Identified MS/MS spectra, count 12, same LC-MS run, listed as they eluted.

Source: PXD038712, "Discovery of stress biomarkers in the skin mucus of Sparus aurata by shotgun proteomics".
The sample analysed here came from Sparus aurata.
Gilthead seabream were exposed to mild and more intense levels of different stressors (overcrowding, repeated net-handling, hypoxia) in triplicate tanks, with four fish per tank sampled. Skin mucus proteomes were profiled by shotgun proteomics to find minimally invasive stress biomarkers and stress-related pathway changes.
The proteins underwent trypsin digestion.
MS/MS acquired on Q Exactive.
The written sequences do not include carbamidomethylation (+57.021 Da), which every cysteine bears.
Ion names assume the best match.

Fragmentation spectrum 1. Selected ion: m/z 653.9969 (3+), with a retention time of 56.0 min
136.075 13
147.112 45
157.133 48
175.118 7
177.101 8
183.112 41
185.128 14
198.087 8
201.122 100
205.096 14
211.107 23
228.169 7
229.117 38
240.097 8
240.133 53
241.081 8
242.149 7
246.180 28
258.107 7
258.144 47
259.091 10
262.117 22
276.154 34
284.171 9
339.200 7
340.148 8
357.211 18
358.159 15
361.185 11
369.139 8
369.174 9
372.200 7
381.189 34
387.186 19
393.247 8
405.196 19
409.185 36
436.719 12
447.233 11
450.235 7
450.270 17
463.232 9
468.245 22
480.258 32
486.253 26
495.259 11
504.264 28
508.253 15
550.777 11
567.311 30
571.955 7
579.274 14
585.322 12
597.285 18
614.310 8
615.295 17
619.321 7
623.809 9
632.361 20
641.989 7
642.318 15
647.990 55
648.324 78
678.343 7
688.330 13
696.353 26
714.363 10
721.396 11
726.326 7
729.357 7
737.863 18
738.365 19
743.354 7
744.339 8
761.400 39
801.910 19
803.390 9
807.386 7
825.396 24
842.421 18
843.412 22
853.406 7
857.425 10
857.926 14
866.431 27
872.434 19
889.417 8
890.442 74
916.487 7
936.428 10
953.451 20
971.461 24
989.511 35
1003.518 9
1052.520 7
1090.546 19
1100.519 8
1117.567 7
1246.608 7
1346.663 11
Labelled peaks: 201.122 (a2), 648.324 (parent-NH3+++), 890.442 (y7), 647.990 (parent-H2O+++), 258.144 (y2-H2O), 147.112 (y1), 761.400 (y6), 229.117 (b2), 989.511 (y8), 276.154 (y2), 567.311 (b5-H2O), 504.264 (y4), 866.431 (y14++), 696.353 (b6-H2O), 486.253 (b4), 971.461 (b8), 825.396 (b7-H2O), 211.107 (b2-H2O), 843.412 (b7), 468.245 (b4-H2O), 953.451 (b8-H2O), 632.361 (y5), 801.910 (y13++), 872.434 (y7-H2O), 738.365 (y12++ M+1), 405.196 (y3), 387.186 (y3-H2O), 357.211 (int VEK), 737.863 (y12++), 615.295 (y10-NH3++), 358.159 (b3), 857.926 (y14-NH3++), 688.330 (y11++), 585.322 (b5), 436.719 (y7-H2O++), 550.777 (y9-NH3++), 495.259 (y8++), 259.091 (int EE), 857.425 (y14-H2O++), 714.363 (b6), 623.809 (y10++), 340.148 (b3-H2O), 241.081 (int EE-H2O), 240.097 (int EQ-H2O), 729.357 (y12-NH3++), 228.169 (int KV), 258.107 (int EQ), 339.200 (int VEK-H2O), 1246.608 (y10), 372.200 (y6-H2O++), 1117.567 (y9), 1052.520 (b9-H2O)
Candidate: EVEKVEEQVEEKVEEK
Estimated confidence: 0.99
Theoretical neutral mass: 1958.9684 Da | Bond coverage: 14 of 15

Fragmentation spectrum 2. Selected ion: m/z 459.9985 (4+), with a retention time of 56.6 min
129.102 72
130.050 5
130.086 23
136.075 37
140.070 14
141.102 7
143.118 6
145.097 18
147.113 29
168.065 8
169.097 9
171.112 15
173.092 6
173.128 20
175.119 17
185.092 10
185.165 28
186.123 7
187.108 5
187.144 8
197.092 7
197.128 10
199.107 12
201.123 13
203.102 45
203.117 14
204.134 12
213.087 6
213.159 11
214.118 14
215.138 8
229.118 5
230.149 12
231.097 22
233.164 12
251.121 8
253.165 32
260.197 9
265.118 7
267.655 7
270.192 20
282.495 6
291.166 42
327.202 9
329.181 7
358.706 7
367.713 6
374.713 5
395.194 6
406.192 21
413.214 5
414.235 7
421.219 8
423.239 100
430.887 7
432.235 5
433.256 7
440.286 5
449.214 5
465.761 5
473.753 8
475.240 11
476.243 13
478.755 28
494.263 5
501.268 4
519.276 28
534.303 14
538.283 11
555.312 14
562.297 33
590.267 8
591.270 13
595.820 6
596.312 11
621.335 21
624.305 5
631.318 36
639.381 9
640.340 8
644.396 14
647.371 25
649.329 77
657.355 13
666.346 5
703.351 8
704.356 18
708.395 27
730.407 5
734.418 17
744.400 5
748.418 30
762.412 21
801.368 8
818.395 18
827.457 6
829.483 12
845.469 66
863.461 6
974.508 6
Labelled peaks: 423.239 (y8++), 649.329 (b5), 129.102 (y1-H2O), 845.469 (y8), 203.102 (int TE-CO), 291.166 (y3), 136.075 (Imm-Y), 631.318 (b5-H2O), 562.297 (b4), 253.165 (b2-NH3), 748.418 (y7), 147.113 (y1), 478.755 (y9-H2O++), 519.276 (y5), 647.371 (y6), 130.086 (y1-NH3), 231.097 (int TE), 762.412 (b6), 621.335 (a5), 406.192 (y4), 173.128 (int SL-CO), 270.192 (b2), 734.418 (a6), 171.112 (int PT-CO), 555.312 (int PTKLD), 534.303 (a4), 201.123 (int SL), 199.107 (int PT), 204.134 (y2), 230.149 (int TK), 538.283 (y10++), 197.128 (int LT-H2O), 327.202 (int PTK), 215.138 (int LT), 187.144 (int LT-CO), 186.123 (y2-H2O), 414.235 (y8-H2O++), 433.256 (b3), 863.461 (b7), 213.087 (int TE-H2O), 282.495 (y8+++), 827.457 (y8-H2O), 974.508 (y9), 374.713 (y7++), 187.108 (y2-NH3), 449.214 (int RYE), 440.286 (int PTKL), 432.235 (b7++), 744.400 (b6-H2O), 229.118 (int LD), 730.407 (y7-H2O), 501.268 (y5-H2O)
Candidate: IRYESLTEPTKLDSGK
Estimated confidence: 0.99
Theoretical neutral mass: 1835.9629 Da | Bond coverage: 14 of 15

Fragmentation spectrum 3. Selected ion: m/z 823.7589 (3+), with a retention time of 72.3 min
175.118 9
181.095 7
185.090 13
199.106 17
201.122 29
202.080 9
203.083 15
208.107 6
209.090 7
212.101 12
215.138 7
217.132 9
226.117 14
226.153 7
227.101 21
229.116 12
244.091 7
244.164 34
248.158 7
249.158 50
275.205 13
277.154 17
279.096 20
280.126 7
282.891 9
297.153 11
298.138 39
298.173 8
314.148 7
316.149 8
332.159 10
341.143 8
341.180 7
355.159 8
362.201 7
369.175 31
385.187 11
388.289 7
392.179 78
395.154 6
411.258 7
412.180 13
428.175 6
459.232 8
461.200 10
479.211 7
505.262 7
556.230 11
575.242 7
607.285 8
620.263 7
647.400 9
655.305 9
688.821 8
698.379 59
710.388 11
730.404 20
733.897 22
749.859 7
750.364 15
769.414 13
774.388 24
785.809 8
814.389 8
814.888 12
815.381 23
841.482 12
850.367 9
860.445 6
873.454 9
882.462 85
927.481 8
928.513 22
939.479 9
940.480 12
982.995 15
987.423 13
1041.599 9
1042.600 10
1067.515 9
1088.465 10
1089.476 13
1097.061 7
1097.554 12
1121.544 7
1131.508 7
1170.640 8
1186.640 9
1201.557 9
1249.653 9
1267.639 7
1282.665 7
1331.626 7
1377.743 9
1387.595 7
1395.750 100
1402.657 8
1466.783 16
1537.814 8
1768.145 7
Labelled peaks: 1395.750 (y13), 882.462 (y17++), 392.179 (b3), 698.379 (y13++), 249.158 (a2), 298.138 (int PEA), 369.175 (int PEAA), 201.122 (int LS), 733.897 (y14++), 928.513 (y9), 227.101 (int PE), 279.096 (int YD), 199.106 (int PE-CO), 277.154 (b2), 1466.783 (y14), 982.995 (y19++), 226.117 (int PQ), 769.414 (y15++), 412.180 (int NPEA), 275.205 (y2), 212.101 (int NP), 229.116 (int DL), 841.482 (y8), 1097.554 (y21++ M+1), 297.153 (int APQ), 1042.600 (y10 M+1), 647.400 (y6), 939.479 (y18++), 1041.599 (y10), 202.080 (int SN), 873.454 (y17-H2O++), 1377.743 (y13-H2O), 341.143 (int NPE), 1170.640 (y11), 1537.814 (y15), 316.149 (int DLS), 355.159 (int PQE), 1097.061 (y21++), 280.126 (int PEA-H2O), 505.262 (b4), 479.211 (int YDLS), 209.090 (int PE-H2O), 388.289 (y3), 428.175 (int SNPE)
Candidate: IYDLSNPEAAPQEISGHTSAIKK
Estimated confidence: 0.99
Theoretical neutral mass: 2468.2547 Da | Bond coverage: 15 of 22
Another precursor seems to contribute: FPSLLTHNENMNTK/2 at m/z 823.40, with 248.158 (y2), 332.159 (b3), 362.201 (y3), 607.285 (y5), 850.367 (y7), 987.423 (y8), 1088.465 (y9), 1201.557 (y10)

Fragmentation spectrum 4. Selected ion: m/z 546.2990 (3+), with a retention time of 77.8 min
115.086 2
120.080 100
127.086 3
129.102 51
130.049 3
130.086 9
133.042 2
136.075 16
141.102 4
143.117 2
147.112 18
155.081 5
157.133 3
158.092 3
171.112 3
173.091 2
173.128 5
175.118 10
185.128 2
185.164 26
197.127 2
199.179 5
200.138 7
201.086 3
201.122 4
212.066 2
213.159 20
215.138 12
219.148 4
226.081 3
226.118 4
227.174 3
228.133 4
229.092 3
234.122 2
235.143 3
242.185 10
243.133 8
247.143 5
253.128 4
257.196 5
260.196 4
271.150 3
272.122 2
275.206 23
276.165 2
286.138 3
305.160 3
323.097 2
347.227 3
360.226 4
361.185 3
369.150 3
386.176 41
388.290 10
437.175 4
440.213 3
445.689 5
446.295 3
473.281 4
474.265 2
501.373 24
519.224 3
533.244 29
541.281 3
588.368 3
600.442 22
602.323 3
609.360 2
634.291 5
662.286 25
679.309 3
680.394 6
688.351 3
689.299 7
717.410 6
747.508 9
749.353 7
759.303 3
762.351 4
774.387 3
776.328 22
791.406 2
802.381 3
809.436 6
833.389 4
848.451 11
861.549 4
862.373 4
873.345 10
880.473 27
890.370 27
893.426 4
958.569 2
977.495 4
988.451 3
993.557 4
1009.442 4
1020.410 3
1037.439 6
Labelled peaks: 120.080 (Imm-F), 129.102 (y1-H2O), 386.176 (b3), 533.244 (b4), 890.370 (b7), 185.164 (int VL-CO), 662.286 (b5), 501.373 (y4), 275.206 (y2), 776.328 (b6), 600.442 (y5), 213.159 (int VL), 147.112 (y1), 873.345 (b7-NH3), 242.185 (int IK), 388.290 (y3), 130.086 (y1-NH3), 747.508 (y6), 1037.439 (b8), 257.196 (y2-H2O), 199.179 (int LI-CO), 445.689 (b7++), 634.291 (a5), 247.143 (int FV), 360.226 (int FVL), 862.373 (a7), 861.549 (y7), 219.148 (int FV-CO), 1009.442 (a8), 437.175 (b7-NH3++), 519.224 (b8++), 229.092 (int NN), 271.150 (b2), 759.303 (b6-NH3), 369.150 (b3-NH3), 361.185 (int NFV), 1020.410 (b8-NH3), 227.174 (int LI), 474.265 (int NFVL), 958.569 (y8-NH3)
Candidate: RNDFENNFVLIKK
Estimated confidence: 0.99
Theoretical neutral mass: 1635.8733 Da | Bond coverage: 11 of 12

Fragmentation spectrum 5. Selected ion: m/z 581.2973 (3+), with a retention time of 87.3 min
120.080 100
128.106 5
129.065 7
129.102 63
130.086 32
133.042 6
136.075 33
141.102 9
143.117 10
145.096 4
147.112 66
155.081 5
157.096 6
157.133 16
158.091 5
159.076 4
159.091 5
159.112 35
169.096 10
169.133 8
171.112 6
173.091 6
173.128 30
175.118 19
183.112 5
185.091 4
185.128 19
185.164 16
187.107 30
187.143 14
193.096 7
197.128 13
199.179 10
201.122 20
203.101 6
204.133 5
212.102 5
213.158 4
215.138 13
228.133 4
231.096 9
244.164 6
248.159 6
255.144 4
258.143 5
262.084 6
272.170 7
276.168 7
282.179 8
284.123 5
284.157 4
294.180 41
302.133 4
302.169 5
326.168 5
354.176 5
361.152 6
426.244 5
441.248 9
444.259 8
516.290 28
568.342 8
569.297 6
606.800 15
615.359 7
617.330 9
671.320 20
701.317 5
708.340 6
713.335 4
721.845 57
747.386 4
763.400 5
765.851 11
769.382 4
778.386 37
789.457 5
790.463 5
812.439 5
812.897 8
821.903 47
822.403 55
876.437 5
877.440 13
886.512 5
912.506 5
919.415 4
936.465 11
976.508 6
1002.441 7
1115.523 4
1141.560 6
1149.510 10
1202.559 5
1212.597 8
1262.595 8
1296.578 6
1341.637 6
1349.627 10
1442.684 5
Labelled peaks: 120.080 (Imm-F), 147.112 (y1), 129.102 (y1-H2O), 721.845 (y12++), 822.403 (y14++ M+1), 821.903 (y14++), 294.180 (y2), 778.386 (y13++), 159.112 (a2), 130.086 (y1-NH3), 173.128 (int SL-CO), 187.107 (b2), 201.122 (int SL), 671.320 (y11++), 606.800 (y10++), 187.143 (int LT-CO), 197.128 (int LT-H2O), 215.138 (int LT), 169.096 (b2-H2O), 231.096 (int TE), 441.248 (y3), 812.897 (y14-H2O++), 282.179 (b3-H2O), 1212.597 (y10), 276.168 (y2-H2O), 1141.560 (y9), 203.101 (int TE-CO), 1341.637 (y11), 173.091 (int AT), 183.112 (int SL-H2O), 155.081 (int AT-H2O), 302.169 (int SLT), 284.123 (int TEA-H2O), 1442.684 (y12), 284.157 (int SLT-H2O), 769.382 (y13-H2O++), 145.096 (int AT-CO), 302.133 (int TEA), 713.335 (y12-NH3++)
Candidate: VSLTEATERENAFFK
Estimated confidence: 0.99
Theoretical neutral mass: 1740.8683 Da | Bond coverage: 9 of 14

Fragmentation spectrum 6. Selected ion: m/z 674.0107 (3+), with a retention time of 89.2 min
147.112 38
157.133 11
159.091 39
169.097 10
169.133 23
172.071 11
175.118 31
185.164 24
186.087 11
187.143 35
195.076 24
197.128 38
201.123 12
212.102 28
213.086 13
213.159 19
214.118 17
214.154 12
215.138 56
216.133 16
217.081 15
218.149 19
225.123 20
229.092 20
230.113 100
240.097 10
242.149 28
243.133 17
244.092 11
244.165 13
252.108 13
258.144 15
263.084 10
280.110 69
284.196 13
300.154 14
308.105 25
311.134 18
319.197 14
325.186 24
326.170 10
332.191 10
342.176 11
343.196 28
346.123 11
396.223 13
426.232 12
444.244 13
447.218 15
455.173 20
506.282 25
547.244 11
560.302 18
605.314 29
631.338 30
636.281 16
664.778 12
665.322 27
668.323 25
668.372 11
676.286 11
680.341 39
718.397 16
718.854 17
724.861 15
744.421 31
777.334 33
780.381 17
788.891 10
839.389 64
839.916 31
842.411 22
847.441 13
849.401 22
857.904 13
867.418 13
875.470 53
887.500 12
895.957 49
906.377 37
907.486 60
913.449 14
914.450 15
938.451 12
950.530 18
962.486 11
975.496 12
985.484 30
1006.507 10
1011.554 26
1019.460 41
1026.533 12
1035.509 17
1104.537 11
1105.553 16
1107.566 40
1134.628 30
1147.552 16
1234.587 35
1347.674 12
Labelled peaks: 230.113 (b2), 895.957 (y15++), 1019.460 (y8), 906.377 (y7), 1234.587 (y10), 777.334 (y6), 175.118 (y1), 212.102 (b2-H2O), 343.196 (b3), 325.186 (b3-H2O), 780.381 (y13-NH3++), 1147.552 (y9), 724.861 (y12++), 914.450 (b16-H2O++), 213.086 (b2-NH3), 444.244 (b4), 426.232 (b4-H2O), 1347.674 (y11), 676.286 (y5), 547.244 (y4), 326.170 (b3-NH3), 788.891 (y13++)
Candidate: TQLTQTLSKLETEENER
Estimated confidence: 0.99
Theoretical neutral mass: 2019.0120 Da | Bond coverage: 13 of 16

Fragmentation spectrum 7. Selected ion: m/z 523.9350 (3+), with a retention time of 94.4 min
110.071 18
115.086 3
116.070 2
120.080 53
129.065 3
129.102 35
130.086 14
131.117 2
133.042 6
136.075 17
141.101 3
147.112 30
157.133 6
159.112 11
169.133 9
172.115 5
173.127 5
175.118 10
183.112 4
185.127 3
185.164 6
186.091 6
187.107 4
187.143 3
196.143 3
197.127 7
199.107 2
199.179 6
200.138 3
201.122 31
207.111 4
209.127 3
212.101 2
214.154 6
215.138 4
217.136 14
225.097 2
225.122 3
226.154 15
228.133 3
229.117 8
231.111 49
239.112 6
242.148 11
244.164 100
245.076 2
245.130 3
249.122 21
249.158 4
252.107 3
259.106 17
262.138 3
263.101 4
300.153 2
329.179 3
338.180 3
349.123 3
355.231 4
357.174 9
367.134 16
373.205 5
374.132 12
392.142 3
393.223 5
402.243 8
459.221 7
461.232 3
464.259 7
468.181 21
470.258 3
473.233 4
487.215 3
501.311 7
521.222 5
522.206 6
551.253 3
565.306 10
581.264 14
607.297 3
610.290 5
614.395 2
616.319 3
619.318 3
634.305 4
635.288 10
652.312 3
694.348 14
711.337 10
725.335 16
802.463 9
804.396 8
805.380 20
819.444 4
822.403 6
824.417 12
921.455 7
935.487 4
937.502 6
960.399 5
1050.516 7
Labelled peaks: 244.164 (y2), 120.080 (Imm-F), 129.102 (y1-H2O), 147.112 (y1), 249.122 (a2), 468.181 (int THND), 110.071 (Imm-H), 259.106 (b2-H2O), 367.134 (int HND), 226.154 (y2-H2O), 130.086 (y1-NH3), 824.417 (y7), 374.132 (b3-H2O), 711.337 (y6), 357.174 (int DIQ), 937.502 (y8), 610.290 (y5), 473.233 (y4), 355.231 (int IQL), 470.258 (int DIQL), 392.142 (b3), 487.215 (b4-H2O)
Candidate: EFDIQLLTHNDPK
Estimated confidence: 0.99
Theoretical neutral mass: 1568.7835 Da | Bond coverage: 8 of 12

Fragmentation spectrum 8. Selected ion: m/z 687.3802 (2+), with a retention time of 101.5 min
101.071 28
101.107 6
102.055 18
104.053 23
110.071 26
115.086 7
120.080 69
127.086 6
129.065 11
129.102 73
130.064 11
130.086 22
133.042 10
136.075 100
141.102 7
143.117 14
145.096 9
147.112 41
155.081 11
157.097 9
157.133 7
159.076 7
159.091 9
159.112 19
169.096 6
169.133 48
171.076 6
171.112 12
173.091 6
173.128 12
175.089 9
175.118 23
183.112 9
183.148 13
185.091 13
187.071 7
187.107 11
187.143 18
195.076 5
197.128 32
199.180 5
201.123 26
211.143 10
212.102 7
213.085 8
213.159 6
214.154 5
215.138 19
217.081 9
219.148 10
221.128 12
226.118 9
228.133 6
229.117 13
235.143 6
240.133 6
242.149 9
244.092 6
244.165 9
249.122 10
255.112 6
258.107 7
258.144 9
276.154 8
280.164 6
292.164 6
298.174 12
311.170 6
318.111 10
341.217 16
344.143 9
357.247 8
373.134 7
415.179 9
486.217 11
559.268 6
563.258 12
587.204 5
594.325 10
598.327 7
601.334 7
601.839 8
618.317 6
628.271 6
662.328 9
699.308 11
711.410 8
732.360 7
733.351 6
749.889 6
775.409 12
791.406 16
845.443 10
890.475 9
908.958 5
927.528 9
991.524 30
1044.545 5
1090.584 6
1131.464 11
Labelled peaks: 129.102 (y1-H2O), 147.112 (y1), 991.524 (y8), 104.053 (Imm-M), 130.086 (y1-NH3), 159.112 (a2), 791.406 (y6), 187.107 (b2), 594.325 (y10++), 890.475 (y7), 159.091 (Imm-W), 927.528 (y8-CH4SO), 357.247 (y3), 1090.584 (y9), 101.107 (Imm-K), 169.096 (b2-H2O)
Candidate: SVPVTVWM(+15.99)TPLK
Estimated confidence: 0.99
Theoretical neutral mass: 1372.7425 Da | Bond coverage: 7 of 11

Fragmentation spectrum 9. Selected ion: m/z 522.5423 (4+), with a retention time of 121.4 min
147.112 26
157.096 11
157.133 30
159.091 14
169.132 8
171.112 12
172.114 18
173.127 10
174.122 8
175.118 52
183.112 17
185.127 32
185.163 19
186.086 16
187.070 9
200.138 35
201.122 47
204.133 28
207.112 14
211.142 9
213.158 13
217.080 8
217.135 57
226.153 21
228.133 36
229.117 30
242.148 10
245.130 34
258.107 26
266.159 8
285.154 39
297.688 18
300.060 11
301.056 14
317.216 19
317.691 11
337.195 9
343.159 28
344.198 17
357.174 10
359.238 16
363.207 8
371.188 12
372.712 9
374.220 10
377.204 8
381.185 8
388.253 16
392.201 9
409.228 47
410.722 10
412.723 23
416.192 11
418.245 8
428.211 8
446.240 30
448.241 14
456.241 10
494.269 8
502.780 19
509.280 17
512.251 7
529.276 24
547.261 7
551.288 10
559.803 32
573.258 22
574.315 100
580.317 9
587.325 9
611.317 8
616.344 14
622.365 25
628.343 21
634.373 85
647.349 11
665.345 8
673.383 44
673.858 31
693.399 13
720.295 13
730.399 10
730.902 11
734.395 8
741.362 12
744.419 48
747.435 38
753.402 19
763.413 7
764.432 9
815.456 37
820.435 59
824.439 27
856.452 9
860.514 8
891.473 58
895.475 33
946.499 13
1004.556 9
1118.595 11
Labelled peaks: 634.373 (y5), 820.435 (y7), 891.473 (y8), 217.135 (a2), 175.118 (y1), 409.228 (y3), 285.154 (int VGQ), 245.130 (b2), 559.803 (y10++), 673.858 (y12++), 446.240 (y8++), 343.159 (int DIN), 258.107 (int AGE), 529.276 (b5), 628.343 (b6), 502.780 (y9++), 344.198 (b3), 616.344 (y11++), 371.188 (int LAGE), 317.691 (y5++), 1118.595 (y10), 730.902 (y13++ M+1), 730.399 (y13++), 410.722 (y7++), 551.288 (y10-NH3++), 242.148 (int LAG), 456.241 (int QVLD), 1004.556 (y9), 856.452 (b8), 392.201 (y3-NH3), 665.345 (y12-NH3++), 494.269 (y9-NH3++), 611.317 (b6-NH3), 512.251 (b5-NH3), 763.413 (y6)
Candidate: MIVGQVLDINLAGEPKPHR
Estimated confidence: 0.99
Theoretical neutral mass: 2086.1357 Da | Bond coverage: 14 of 18
Another precursor seems to contribute: KHGSVIMAAVGEAIGK/3 at m/z 523.29, with 147.112 (y1), 204.133 (y2), 266.159 (b2), 317.216 (y3), 388.253 (y4), 509.280 (b5), 574.315 (y6), 622.365 (b6), 673.383 (y7), 744.419 (y8), 753.402 (b7), 815.456 (y9), 824.439 (b8), 895.475 (b9), 946.499 (y10)

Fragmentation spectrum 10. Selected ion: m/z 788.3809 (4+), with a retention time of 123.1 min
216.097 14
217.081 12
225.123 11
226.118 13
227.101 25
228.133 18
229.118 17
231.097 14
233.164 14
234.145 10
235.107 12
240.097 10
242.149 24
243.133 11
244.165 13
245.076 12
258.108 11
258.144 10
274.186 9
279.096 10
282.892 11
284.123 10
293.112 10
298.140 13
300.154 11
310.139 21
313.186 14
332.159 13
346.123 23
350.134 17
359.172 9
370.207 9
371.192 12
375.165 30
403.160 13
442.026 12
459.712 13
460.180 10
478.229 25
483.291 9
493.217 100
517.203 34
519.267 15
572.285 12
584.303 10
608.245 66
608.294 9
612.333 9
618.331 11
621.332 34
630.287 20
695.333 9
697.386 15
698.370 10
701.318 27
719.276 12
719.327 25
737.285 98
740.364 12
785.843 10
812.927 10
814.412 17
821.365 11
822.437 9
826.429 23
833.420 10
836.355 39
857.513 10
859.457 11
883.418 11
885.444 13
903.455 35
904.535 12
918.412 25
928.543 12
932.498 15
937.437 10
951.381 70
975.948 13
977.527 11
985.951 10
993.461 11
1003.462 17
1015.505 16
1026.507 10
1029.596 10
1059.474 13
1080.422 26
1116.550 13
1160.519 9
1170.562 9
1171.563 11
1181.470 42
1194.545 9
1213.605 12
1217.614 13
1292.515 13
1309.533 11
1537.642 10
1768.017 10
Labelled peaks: 493.217 (y4), 737.285 (y6), 951.381 (y8), 608.245 (y5), 1181.470 (y10), 836.355 (y7), 903.455 (b10), 517.203 (b6-H2O), 701.318 (b8-H2O), 1080.422 (y9), 719.327 (b8), 242.149 (int IQ), 346.123 (int TED), 630.287 (b7-H2O), 228.133 (int GGL), 229.118 (int DI), 1003.462 (y18++), 814.412 (b9-H2O), 313.186 (int PSK), 231.097 (int TE), 1059.474 (y19-NH3++), 885.444 (b10-H2O), 403.160 (b4-H2O), 371.192 (int AIEG), 245.076 (int ED), 719.276 (y6-H2O), 217.081 (int ED-CO), 243.133 (int IE), 258.108 (b3), 225.123 (int IE-H2O), 1309.533 (y11), 300.154 (int IEG), 1537.642 (y13), 284.123 (int EGP), 240.097 (b3-H2O), 460.180 (b5-H2O), 370.207 (int GPSK)
Candidate: EAGYGGLALAIEGPSKVDIQTEDVEDGTCR
Estimated confidence: 0.90
Theoretical neutral mass: 3149.4823 Da | Bond coverage: 13 of 29

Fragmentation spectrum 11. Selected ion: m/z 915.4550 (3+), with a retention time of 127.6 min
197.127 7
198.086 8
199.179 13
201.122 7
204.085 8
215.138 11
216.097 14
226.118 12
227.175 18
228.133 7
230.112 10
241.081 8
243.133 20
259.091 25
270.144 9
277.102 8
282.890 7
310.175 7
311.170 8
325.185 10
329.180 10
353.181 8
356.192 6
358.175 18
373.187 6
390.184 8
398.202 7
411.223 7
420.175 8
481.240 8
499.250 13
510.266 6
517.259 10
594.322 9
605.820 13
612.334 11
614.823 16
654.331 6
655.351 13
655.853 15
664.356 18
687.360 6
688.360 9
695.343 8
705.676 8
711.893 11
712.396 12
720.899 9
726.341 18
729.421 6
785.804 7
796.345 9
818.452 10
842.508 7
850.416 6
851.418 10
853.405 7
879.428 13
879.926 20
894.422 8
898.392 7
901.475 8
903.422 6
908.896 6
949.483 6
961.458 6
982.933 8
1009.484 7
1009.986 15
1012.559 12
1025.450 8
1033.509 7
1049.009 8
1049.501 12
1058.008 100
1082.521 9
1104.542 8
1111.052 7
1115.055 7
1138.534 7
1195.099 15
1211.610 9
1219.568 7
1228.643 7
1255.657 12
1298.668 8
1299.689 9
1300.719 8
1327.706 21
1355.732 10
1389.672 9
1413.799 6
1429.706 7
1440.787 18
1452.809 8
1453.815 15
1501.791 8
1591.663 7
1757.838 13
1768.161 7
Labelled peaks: 1058.008 (y19++), 879.926 (y16++ M+1), 358.175 (int PPY), 726.341 (y5), 1009.986 (y18++ M+1), 1757.838 (y16), 879.428 (y16++), 499.250 (b5-H2O), 1049.501 (y19-NH3++), 215.138 (b2), 612.334 (b6-H2O), 517.259 (b5), 325.185 (b3-H2O), 1082.521 (y9), 1049.009 (y19-H2O++), 197.127 (b2-H2O), 411.223 (y3), 310.175 (y2), 1219.568 (y10), 1429.706 (y12), 898.392 (y7), 1009.484 (y18++)
Candidate: ITQSSLPPYPSGSPIHALGDWETYK
Estimated confidence: 0.99
Theoretical neutral mass: 2743.3493 Da | Bond coverage: 12 of 24
Another precursor seems to contribute: QSLFVSRPGGGAAVLLEE/2 at m/z 915.49, with 216.097 (b2), 277.102 (y2), 329.180 (b3), 390.184 (y3), 818.452 (b7), 1228.643 (b13), 1255.657 (y13), 1327.706 (b14), 1440.787 (b15), 1501.791 (y15)

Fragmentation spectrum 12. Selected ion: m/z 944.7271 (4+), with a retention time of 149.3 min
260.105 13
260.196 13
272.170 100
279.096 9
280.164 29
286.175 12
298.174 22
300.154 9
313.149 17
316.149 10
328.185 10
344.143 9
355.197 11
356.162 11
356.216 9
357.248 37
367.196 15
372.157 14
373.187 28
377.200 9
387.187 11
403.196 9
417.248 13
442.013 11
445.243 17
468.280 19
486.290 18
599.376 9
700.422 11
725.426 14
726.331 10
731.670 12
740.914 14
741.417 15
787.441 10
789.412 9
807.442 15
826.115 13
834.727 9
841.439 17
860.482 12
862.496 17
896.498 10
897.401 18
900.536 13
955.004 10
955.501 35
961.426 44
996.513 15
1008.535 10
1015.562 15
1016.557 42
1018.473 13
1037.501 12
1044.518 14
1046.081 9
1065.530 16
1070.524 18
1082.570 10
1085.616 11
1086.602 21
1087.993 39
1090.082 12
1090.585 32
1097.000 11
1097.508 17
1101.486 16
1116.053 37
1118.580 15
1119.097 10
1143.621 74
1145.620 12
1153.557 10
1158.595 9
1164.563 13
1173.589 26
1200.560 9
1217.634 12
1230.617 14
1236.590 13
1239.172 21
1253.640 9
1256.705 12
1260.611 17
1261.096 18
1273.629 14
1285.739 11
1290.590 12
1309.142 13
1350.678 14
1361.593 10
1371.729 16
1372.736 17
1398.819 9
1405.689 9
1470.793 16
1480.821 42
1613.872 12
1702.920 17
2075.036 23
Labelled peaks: 1143.621 (y11), 961.426 (b17++), 1087.993 (b20-H2O++), 357.248 (y3), 1086.602 (y10), 468.280 (y4-H2O), 897.401 (b16++), 486.290 (y4), 1097.508 (b20++ M+1), 1372.736 (y13 M+1), 1470.793 (y14), 1371.729 (y13), 1015.562 (y9), 260.196 (y2), 900.536 (y8), 1256.705 (y12), 1290.590 (b11), 731.670 (b20+++), 700.422 (y6), 1097.000 (b20++), 387.187 (int ADSL), 328.185 (int IVD), 316.149 (int DSL), 599.376 (y5), 1158.595 (y33+++)
Candidate: (+42.01)-MEDGKPVWAPHPSDGFQLGTIVDIGADSLTIEPLK
Estimated confidence: 0.98
Theoretical neutral mass: 3774.8815 Da | Bond coverage: 17 of 34